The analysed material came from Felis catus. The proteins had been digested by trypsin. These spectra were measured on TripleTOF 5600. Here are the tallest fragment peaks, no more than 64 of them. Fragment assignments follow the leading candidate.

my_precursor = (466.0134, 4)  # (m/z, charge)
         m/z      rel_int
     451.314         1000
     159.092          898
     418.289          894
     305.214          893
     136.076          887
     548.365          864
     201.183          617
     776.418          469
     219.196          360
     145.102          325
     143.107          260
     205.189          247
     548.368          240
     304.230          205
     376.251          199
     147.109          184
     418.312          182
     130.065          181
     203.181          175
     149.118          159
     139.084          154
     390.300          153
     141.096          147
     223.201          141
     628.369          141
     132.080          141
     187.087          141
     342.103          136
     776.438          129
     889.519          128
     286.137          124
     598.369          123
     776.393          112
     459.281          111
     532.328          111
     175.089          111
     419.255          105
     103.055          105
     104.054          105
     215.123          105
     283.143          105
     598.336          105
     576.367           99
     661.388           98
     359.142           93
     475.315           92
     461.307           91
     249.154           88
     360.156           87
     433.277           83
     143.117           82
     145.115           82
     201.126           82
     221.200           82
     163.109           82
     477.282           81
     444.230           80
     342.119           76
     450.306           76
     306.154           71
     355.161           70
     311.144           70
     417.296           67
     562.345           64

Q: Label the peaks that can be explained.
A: 451.314 y1; 548.368 y2; 418.289 b1; 661.388 b3; 776.418 b4; 889.519 b5; 390.300 a1; 576.367 a2; 286.137 int(GDI); 136.076 imm. Y; 159.092 imm. W

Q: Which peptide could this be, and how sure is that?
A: (+304.21)-LWGDIYFNPK(+304.21) (secure)

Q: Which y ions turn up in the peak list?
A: y1 and y2.

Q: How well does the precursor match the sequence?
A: That is an error of -8.1 ppm, since the calculated m/z is 466.0172.